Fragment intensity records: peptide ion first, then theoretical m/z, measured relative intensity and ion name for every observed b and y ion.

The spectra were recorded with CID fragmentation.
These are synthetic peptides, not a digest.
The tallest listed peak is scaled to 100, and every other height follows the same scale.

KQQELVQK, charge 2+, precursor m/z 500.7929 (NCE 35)
147.113 : 11 y1,
244.166 : 7 y4^2+,
257.161 : 32 b2,
257.635 : 36 b4^2+,
275.171 : 32 y2,
314.177 : 4 b5^2+,
372.716 : 14 y6^2+,
374.240 : 29 y3,
385.219 : 14 b3,
427.740 : 46 b7^2+,
436.745 : 61 y7^2+,
487.324 : 100 y4,
514.262 : 21 b4,
616.366 : 25 y5,
627.346 : 29 b5,
726.414 : 61 b6,
744.425 : 54 y6,
854.473 : 64 b7,
872.484 : 75 y7

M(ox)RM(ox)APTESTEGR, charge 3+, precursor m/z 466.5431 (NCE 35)
175.119 : 5 y1,
232.140 : 32 y2,
261.612 : 5 b4^2+,
310.138 : 11 b5^2+,
361.183 : 84 y3,
425.183 : 95 b7^2+,
438.707 : 42 y8^2+,
451.179 : 32 b3,
462.231 : 26 y4,
519.223 : 21 b9^2+,
522.216 : 32 b4,
549.263 : 100 y5,
583.744 : 16 b10^2+,
678.305 : 26 y6,
720.317 : 11 b6

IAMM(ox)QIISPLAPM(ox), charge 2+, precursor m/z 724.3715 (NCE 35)
263.106 : 38 y2,
334.143 : 12 y3,
544.280 : 41 y5,
591.263 : 6 b5,
631.312 : 100 y6,
704.347 : 15 b6,
744.396 : 10 y7,
817.431 : 99 b7,
857.480 : 5 y8,
904.463 : 32 b8,
1114.600 : 23 b10,
1185.637 : 88 b11,
1282.690 : 1 b12